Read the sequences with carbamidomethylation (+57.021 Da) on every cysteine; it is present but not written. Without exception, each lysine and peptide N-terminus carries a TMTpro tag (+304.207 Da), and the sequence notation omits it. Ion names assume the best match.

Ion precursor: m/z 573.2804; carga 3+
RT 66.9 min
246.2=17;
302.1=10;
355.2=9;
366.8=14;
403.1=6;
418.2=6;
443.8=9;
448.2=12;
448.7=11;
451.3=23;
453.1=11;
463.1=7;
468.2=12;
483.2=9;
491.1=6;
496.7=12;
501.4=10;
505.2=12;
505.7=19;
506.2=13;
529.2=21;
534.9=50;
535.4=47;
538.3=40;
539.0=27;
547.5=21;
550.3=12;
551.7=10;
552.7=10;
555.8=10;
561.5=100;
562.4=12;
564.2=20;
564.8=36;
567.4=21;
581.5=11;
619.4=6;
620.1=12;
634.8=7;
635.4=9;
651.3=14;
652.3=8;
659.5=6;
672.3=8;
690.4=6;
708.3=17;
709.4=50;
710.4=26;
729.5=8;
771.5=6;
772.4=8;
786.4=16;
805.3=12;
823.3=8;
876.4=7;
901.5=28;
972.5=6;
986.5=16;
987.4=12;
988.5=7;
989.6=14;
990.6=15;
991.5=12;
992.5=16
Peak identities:
y4: 463.1
y5: 550.3
y6: 651.3
y8: 823.3
y9^2: 505.2
b1: 468.2
b2: 581.5
b3: 709.4
b11^2: 772.4
y7-H2O: 690.4
b8-H2O^2: 619.4
y7 or b9^2: 708.3
p-H2O^3: 567.4
y6 M+1: 652.3
b3 M+1: 710.4
Best match: YLQWDGTSCAGR [0.99]
Modified residues: only the fixed ones; Chemical formula: C68[13C]7H113N19[15N]2O23S; Calculated mass: 1716.8214 Da; Matched intensity: 21%; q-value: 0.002; Organism: Streptomyces formicae

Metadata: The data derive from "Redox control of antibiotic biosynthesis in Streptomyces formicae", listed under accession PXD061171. Species sampled: Streptomyces formicae. The sample: material: whole-cell biomass; medium: SFM agar; time: 5 days growth. Peptides were generated by digestion with trypsin. Instrument: Orbitrap Eclipse; fragmentation: CID. Fragments were measured at unit resolution, so match them within 0.5 m/z.